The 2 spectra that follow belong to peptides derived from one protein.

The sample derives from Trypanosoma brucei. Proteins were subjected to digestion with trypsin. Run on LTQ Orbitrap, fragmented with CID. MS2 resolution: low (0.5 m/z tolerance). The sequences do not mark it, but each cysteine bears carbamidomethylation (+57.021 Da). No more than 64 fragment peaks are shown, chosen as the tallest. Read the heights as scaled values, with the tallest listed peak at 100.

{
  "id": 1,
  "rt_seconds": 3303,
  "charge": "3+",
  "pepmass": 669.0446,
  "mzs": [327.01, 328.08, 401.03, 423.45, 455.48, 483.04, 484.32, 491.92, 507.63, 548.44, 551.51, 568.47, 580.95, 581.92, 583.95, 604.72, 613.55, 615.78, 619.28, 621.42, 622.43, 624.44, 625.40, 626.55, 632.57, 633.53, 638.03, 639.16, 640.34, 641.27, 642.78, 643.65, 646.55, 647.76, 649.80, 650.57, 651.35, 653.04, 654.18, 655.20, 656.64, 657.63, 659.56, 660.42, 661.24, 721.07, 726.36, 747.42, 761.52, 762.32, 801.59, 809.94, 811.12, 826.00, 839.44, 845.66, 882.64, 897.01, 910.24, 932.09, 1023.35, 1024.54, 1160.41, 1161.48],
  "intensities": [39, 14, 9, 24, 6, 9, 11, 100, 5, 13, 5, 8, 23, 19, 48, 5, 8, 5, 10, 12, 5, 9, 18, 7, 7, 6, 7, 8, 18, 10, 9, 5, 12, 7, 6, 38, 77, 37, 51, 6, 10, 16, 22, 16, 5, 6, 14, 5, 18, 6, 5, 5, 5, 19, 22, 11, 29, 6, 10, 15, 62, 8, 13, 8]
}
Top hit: AAVLEELIALHPEYAPLR
Certainty: high, 99%
Fragment ions:
  619.28 y5
  423.45 y7 2+
  491.92 y8 2+
  548.44 y9 2+
  583.95 y10 2+
  640.34 y11 2+
  761.52 y13 2+
  826.00 y14 2+
  882.64 y15 2+
  932.09 y16 2+
  484.32 b5
  726.36 b7
  839.44 b8
  910.24 b9
  1023.35 b10
  1160.41 b11
  580.95 b11 2+
  1024.54 b10 M+1
  1161.48 b11 M+1

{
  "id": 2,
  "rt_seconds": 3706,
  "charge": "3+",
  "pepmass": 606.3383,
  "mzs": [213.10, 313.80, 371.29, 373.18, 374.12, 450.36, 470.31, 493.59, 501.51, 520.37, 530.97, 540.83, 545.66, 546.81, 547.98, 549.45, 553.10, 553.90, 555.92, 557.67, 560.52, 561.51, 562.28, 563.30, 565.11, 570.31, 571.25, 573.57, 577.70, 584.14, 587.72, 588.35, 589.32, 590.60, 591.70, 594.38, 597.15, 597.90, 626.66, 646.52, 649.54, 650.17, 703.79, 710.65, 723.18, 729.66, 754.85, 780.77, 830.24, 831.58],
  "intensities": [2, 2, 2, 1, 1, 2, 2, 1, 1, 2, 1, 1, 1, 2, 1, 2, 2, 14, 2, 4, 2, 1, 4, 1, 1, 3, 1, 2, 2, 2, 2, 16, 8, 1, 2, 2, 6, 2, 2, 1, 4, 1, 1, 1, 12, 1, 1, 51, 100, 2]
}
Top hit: SAVDFALQMLDPLLKR
Certainty: high, 99%
Fragment ions:
  557.67 y9 2+
  649.54 y11 2+
  723.18 y12 2+
  780.77 y13 2+
  830.24 y14 2+
  553.90 y14 3+

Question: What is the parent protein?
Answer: Uncharacterized protein (Tb11.01.2460, Q383L0).

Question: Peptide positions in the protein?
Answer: SAVDFALQMLDPLLKR (123-138), AAVLEELIALHPEYAPLR (243-260).

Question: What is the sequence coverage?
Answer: The peptides include 34 of the 408 residues of the protein (8%).